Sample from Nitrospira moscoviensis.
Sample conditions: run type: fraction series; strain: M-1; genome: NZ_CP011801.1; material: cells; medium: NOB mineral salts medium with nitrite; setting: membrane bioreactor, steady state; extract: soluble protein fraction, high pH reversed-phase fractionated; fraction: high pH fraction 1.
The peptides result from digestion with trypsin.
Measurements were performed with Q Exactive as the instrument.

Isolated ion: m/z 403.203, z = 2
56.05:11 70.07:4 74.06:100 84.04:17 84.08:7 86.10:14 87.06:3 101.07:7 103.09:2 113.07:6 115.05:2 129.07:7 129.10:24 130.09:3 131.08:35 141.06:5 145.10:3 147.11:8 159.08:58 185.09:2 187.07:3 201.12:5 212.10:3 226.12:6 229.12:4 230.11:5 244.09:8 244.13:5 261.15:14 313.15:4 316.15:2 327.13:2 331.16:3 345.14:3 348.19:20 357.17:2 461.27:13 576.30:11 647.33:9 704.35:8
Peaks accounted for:
147.11 y1 +K
261.15 y2 +N
348.19 y3 +S
461.27 y4 +L
576.30 y5 +D
647.33 y6 +A
704.35 y7 +G
159.08 b2 +TG
230.11 b3 +A
345.14 b4 +D
129.10 y1-H2O
130.09 y1-NH3
244.13 y2-NH3
331.16 y3-NH3
141.06 b2-H2O
212.10 b3-H2O
327.13 b4-H2O
74.06 a1
131.08 a2
101.07 internal GA-CO
129.07 internal GA
187.07 internal AD
201.12 internal LS
229.12 internal DL
244.09 internal GAD
316.15 internal DLS
357.17 internal GADL
84.08 immonium K-NH3
86.10 immonium L/I
87.06 immonium N
Suggested sequence: TGADLSNK - confident
Calculated mass: 804.3977 Da | Share of listed intensity explained: 88% | Bond coverage: 7 of 7 | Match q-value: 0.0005 | Protein: Plastocyanin-like domain-containing protein (NITMOv2_3660, A0A0K2GHG0) | Organism: Nitrospira moscoviensis | Neutral mass: 804.391 Da